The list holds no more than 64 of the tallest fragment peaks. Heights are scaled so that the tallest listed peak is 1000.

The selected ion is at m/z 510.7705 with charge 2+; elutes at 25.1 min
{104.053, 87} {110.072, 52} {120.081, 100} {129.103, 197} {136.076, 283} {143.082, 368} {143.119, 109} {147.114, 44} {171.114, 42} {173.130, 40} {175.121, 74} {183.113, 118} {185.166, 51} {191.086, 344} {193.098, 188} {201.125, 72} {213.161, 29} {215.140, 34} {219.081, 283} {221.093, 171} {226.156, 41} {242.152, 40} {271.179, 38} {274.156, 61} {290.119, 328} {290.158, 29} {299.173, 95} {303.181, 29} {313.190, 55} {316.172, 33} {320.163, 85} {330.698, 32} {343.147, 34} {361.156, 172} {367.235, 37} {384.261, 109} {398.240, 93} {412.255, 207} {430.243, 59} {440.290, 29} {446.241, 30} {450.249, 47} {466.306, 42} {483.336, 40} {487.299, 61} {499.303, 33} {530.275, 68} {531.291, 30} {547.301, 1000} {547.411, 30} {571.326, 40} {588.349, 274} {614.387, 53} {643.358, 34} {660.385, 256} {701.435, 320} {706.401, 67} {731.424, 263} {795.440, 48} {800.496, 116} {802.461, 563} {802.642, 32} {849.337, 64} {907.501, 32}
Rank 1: SMAALPFAGR, 99%
Calculated monoisotopic mass: 1019.5222 Da
Mass error: +4.1 ppm
Explained intensity: 53%
Protein match: Glucose-1-phosphate adenylyltransferase (DEACI_0809, A0A8S0WHL3)
Position in protein: 25-34
Species: Acididesulfobacillus acetoxydans
Observed mass: 1019.526 Da
Identified fragments:
{104.053, 87} [imm(M)] {110.072, 52} [?] {120.081, 100} [imm(F)] {129.103, 197} [?] {136.076, 283} [?] {143.082, 368} [internal-AA] {143.119, 109} [?] {147.114, 44} [?] {171.114, 42} [?] {173.130, 40} [?] {175.121, 74} [y1] {183.113, 118} [?] {185.166, 51} [?] {191.086, 344} [a2] {193.098, 188} [?] {201.125, 72} [?] {213.161, 29} [?] {215.140, 34} [?] {219.081, 283} [b2] {221.093, 171} [?] {226.156, 41} [?] {242.152, 40} [?] {271.179, 38} [?] {274.156, 61} [y5 2+] {290.119, 328} [b3] {290.158, 29} [?] {299.173, 95} [?] {303.181, 29} [y3] {313.190, 55} [?] {316.172, 33} [?] {320.163, 85} [?] {330.698, 32} [y6 2+] {343.147, 34} [b4-H2O] {361.156, 172} [b4] {367.235, 37} [?] {384.261, 109} [?] {398.240, 93} [?] {412.255, 207} [?] {430.243, 59} [?] {440.290, 29} [?] {446.241, 30} [?] {450.249, 47} [y4] {466.306, 42} [?] {483.336, 40} [?] {487.299, 61} [?] {499.303, 33} [?] {530.275, 68} [y5-NH3] {531.291, 30} [?] {547.301, 1000} [y5] {547.411, 30} [?] {571.326, 40} [?] {588.349, 274} [?] {614.387, 53} [?] {643.358, 34} [y6-NH3] {660.385, 256} [y6] {701.435, 320} [?] {706.401, 67} [?] {731.424, 263} [y7] {795.440, 48} [?] {800.496, 116} [?] {802.461, 563} [y8] {802.642, 32} [?] {849.337, 64} [?] {907.501, 32} [?]
Looks chimeric with: GYVLTLQAR [z=2] - 221.093 -> b2; 320.163 -> b3; 487.299 -> y4; 588.349 -> y5; 701.435 -> y6

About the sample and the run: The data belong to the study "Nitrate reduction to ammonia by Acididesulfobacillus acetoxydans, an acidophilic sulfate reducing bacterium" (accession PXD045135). Sample from Acididesulfobacillus acetoxydans. Conditions of this sample: strain: DSM 29876; material: cells; medium: anoxic basal medium with glycerol and yeast extract; time: mid-exponential phase; treatment: nitrate as electron acceptor (20 mM nitrate). Cleaved with trypsin. Spectra from Orbitrap Exploris 480, fragmentation method HCD.